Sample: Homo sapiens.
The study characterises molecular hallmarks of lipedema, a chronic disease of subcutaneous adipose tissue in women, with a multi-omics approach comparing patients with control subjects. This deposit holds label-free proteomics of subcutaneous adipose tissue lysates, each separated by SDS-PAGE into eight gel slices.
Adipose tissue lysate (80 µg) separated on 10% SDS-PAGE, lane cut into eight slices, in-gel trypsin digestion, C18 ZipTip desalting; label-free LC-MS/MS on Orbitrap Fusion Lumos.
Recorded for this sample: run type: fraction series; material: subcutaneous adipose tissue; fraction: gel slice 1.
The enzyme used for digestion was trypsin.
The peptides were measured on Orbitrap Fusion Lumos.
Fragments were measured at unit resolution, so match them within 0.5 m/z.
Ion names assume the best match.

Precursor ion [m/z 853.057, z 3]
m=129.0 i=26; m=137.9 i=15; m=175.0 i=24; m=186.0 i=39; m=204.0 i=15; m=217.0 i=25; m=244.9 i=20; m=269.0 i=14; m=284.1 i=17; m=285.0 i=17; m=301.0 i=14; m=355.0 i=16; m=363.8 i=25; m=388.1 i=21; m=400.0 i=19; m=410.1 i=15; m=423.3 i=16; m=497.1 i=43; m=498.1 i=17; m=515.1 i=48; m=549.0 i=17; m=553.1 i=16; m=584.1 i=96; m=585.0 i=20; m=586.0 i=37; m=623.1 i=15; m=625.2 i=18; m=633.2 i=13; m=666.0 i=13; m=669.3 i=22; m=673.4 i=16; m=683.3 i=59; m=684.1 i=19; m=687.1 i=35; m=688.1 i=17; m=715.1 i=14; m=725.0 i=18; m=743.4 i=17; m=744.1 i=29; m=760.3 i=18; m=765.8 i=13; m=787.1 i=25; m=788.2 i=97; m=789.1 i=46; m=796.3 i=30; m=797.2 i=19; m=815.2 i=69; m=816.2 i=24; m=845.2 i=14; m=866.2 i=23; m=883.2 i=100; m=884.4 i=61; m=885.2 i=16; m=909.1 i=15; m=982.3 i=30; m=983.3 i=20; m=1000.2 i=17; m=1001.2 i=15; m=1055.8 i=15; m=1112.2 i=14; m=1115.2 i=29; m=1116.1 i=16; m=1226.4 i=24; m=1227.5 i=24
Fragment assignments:
175.0,y1+
497.1,y4+
584.1,y5+
683.3,y6+
796.3,y7+
883.2,y8+
982.3,y9+
1226.4,y11+
285.0,b2+
400.0,b3+
515.1,b4+
586.0,b5+
687.1,b6+
744.1,b7+
815.2,b8+
1000.2,b10+
1115.2,b11+
666.0,b13++
788.2,b15++
129.0,a1+
498.1,y4+ iso1
585.0,y5+ iso1
684.1,y6+ iso1
688.1,b6+ iso1
816.2,b8+ iso1
884.4,y8+ iso1
983.3,y9+ iso1
1116.1,b11+ iso1
1227.5,y11+ iso1
Match: RQDDATGAGQDSEN[Deamidated]EVSLVSGHQR
Conf.: fair
Could also be: RQDDATGAGQ[Deamidated]DSENEVSLVSGHQR, speculative
Protein match: Ankyrin-1 (ANK1, P16157) | Organism: Homo sapiens | Observed mass: 2556.149 Da